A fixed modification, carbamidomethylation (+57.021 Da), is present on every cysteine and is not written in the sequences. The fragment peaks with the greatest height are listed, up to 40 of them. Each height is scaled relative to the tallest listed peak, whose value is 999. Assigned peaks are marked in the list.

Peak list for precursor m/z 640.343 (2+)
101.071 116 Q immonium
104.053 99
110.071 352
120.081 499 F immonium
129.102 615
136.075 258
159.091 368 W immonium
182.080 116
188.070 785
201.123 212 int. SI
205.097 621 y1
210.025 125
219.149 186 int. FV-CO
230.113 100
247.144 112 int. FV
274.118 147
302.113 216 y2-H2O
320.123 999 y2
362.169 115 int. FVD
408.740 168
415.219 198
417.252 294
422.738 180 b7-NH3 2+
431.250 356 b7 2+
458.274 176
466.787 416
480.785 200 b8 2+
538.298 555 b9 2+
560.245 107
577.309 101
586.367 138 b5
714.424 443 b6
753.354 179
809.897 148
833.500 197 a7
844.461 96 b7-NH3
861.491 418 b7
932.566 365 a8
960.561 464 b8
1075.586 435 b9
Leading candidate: TKRSIQFVDW
How sure: 0.99
Mods: none; Molecular formula: C59H90N16O16; Monoisotopic mass: 1278.6721 Da; Explained intensity: 62%; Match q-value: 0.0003; Measured neutral mass: 1278.671 Da; Residues the ladder does not order: T1-I5

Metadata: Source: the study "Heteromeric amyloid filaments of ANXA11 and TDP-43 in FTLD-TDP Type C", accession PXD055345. Taxonomy: Homo sapiens. Sample details: material: prefrontal cortex, sarkosyl-insoluble filament extract; clinical group: FTLD-TDP type C; extract: sarkosyl-insoluble, chymotrypsin digest; fraction: 1. Proteolytic enzyme: chymotrypsin. Spectra were recorded on Q Exactive Plus using HCD fragmentation.